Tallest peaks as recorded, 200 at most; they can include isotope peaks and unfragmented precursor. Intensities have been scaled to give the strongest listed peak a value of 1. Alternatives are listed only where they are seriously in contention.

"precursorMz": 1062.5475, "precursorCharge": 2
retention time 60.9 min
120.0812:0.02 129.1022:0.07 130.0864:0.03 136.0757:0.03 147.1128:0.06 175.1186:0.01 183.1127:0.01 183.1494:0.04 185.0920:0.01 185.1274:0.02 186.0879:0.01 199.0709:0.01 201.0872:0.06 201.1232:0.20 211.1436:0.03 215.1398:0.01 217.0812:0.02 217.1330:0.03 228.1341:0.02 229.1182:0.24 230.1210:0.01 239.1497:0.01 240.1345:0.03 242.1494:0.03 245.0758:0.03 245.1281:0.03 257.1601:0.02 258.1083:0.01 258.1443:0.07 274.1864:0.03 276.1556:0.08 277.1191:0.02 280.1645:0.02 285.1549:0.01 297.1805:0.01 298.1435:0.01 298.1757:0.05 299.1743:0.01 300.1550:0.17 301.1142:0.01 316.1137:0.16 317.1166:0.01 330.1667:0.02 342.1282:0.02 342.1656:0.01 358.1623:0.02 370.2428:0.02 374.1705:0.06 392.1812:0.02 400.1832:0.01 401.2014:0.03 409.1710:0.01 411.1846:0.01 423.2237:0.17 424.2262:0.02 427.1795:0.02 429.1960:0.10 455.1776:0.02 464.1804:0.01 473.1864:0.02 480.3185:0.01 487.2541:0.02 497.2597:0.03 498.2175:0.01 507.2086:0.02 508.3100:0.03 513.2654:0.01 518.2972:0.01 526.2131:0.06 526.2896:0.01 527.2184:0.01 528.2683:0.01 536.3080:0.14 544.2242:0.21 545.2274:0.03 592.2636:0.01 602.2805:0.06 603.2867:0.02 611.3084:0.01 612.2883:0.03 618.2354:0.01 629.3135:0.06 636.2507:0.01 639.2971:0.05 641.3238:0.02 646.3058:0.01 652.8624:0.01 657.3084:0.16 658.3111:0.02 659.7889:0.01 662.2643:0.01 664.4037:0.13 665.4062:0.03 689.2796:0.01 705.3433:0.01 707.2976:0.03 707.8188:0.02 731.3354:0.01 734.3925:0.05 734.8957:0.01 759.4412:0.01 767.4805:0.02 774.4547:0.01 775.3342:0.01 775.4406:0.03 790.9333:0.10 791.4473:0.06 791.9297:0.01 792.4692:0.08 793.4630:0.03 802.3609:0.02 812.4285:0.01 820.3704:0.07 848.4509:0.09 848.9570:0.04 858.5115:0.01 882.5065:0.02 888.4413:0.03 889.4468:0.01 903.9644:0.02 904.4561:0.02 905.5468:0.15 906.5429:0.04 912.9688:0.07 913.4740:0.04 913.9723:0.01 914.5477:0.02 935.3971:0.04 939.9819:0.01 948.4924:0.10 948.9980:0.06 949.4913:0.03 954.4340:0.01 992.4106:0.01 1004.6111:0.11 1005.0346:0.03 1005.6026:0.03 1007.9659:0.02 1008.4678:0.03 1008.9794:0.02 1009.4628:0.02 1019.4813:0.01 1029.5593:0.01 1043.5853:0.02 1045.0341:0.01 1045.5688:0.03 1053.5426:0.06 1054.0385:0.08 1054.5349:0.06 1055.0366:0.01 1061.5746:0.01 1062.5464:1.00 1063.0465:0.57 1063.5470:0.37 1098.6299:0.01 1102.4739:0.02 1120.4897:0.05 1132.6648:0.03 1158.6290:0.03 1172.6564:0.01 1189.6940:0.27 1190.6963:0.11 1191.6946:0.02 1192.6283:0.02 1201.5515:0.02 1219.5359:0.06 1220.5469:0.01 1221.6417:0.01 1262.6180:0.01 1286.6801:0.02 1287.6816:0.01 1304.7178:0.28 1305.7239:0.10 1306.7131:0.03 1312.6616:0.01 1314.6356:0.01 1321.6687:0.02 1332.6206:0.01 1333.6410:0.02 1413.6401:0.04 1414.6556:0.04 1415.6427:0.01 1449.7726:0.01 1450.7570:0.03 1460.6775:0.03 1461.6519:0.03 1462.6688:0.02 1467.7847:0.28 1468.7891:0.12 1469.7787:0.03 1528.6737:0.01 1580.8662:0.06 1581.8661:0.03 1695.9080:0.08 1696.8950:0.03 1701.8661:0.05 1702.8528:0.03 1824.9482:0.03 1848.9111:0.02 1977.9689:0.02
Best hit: DLAEDLYDGQVLQKLFEK (prob. 99%)
Modifications: none; Formula: C96H150N22O32; Monoisotopic mass: 2123.0787 Da; Protein: Alpha-parvin (PARVA, Q9NVD7); Residues: 118-135; Organism: Homo sapiens; Order not fixed by the main ion series: none
Peak identities: 120.0812 is imm F, 129.1022 is y1-H2O, 130.0864 is y1-NH3, 136.0757 is imm Y, 147.1128 is y1, 185.1274 is LA internal, 186.0879 is GQ internal, 201.0872 is AE internal, 201.1232 is a2, 217.0812 is ED-CO internal, 228.1341 is QV internal, 229.1182 is b2, 230.1210 is b2 iso1, 242.1494 is LQ internal, 245.0758 is ED internal, 257.1601 is QK internal, 258.1443 is y2-H2O, 276.1556 is y2, 277.1191 is FE internal, 285.1549 is GQV internal, 300.1550 is b3, 301.1142 is DGQ internal, 316.1137 is AED internal, 317.1166 is AED internal iso1, 358.1623 is EDL internal, 370.2428 is LQK internal, 392.1812 is DLY internal, 400.1832 is DGQV internal, 401.2014 is a4, 411.1846 is b4-H2O, 423.2237 is y3, 424.2262 is y3 iso1, 429.1960 is b4, 464.1804 is YDGQ internal, 507.2086 is DLYD internal, 518.2972 is y4-H2O, 526.2131 is b5-H2O, 527.2184 is b5-H2O iso1, 536.3080 is y4, 544.2242 is b5, 545.2274 is b5 iso1, 629.3135 is a6, 639.2971 is b6-H2O, 652.8624 is y11++, 657.3084 is b6, 658.3111 is b6 iso1, 664.4037 is y5, 665.4062 is y5 iso1, 734.3925 is y12++, 734.8957 is y12++ iso1, 774.4547 is y6-H2O, 775.4406 is y6-NH3, 790.9333 is y13++, 792.4692 is y6, 802.3609 is b7-H2O, 820.3704 is b7, 848.4509 is y14++, 848.9570 is y14++ iso1, 903.9644 is y15-H2O++, 905.5468 is y7, 906.5429 is y7 iso1, 912.9688 is y15++, 913.4740 is y15++ iso1, 913.9723 is y15++ iso2, 935.3971 is b8, 939.9819 is y16-NH3++, 948.4924 is y16++, 948.9980 is y16++ iso1, 949.4913 is y16++ iso2, 992.4106 is b9, 1004.6111 is y8, 1005.0346 is y17++, 1053.5426 is parent-H2O++, 1054.0385 is parent-H2O++ iso1, 1054.5349 is parent-H2O++ iso2, 1055.0366 is parent-H2O++ iso3, 1062.5464 is parent++, 1063.0465 is parent++ iso1, 1063.5470 is parent++ iso2, 1102.4739 is b10-H2O, 1120.4897 is b10, 1132.6648 is y9, 1172.6564 is y10-NH3, 1189.6940 is y10, 1190.6963 is y10 iso1, 1191.6946 is y10 iso2, 1219.5359 is b11, 1220.5469 is b11 iso1, 1304.7178 is y11, 1305.7239 is y11 iso1, 1314.6356 is b12-H2O, 1332.6206 is b12, 1449.7726 is y12-H2O, 1450.7570 is y12-NH3, 1460.6775 is b13, 1467.7847 is y12, 1468.7891 is y12 iso1, 1580.8662 is y13, 1581.8661 is y13 iso1, 1695.9080 is y14, 1701.8661 is b15, 1824.9482 is y15, 1977.9689 is b17

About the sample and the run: The sample was obtained from Homo sapiens. Proteins were subjected to digestion with trypsin. Which fragmentation method? HCD.